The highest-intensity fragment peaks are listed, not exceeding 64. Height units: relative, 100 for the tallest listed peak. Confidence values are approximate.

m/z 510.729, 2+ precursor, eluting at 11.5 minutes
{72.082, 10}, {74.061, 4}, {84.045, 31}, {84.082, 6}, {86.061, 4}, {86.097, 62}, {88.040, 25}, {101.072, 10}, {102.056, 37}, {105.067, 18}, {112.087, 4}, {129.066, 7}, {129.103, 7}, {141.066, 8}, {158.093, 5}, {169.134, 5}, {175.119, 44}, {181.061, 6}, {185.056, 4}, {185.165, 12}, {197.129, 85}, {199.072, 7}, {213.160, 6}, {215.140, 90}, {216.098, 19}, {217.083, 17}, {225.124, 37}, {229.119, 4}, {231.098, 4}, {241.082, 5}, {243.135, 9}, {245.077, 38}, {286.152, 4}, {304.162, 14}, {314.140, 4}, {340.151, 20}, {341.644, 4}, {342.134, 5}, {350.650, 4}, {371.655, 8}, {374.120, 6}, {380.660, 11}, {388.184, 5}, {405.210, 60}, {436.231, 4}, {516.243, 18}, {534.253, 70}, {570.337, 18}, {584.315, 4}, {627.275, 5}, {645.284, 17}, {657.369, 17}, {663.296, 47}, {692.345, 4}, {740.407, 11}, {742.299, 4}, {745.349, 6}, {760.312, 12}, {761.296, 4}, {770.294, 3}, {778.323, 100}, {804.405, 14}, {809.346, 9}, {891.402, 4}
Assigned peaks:
  74.061 immonium T
  84.045 immonium E-H2O
  86.097 immonium L/I
  88.040 immonium D
  102.056 a1
  112.087 immonium R-NH3
  158.093 y1-NH3
  175.119 y1
  215.140 a2
  217.083 int(DE-CO)
  225.124 b2-H2O
  229.119 int(LD)
  231.098 int(ET)
  243.135 b2
  245.077 int(DE)
  286.152 y2-H2O
  304.162 y2
  340.151 b3-H2O
  374.120 int(DEE)
  380.660 y6-H2O 2+
  388.184 y3-NH3
  405.210 y3
  516.243 y4-H2O
  534.253 y4
  645.284 y5-H2O
  663.296 y5
  760.312 y6-H2O
  761.296 y6-NH3
  778.323 y6
  891.402 y7
Best candidate: ELDEETER [99%]
Formula: C40H65N11O20; Calculated monoisotopic mass: 1019.4407 Da; Share of listed intensity explained: 70%; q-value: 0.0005; Precursor neutral mass: 1019.443 Da; Residues the ladder does not order: none

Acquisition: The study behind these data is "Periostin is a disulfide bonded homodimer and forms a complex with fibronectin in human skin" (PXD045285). The sample comes from Homo sapiens. Conditions of this sample: material: skin; fraction: lower gel band. The enzyme used for digestion was trypsin. Instrument used: Orbitrap Eclipse. Fragmentation used: HCD.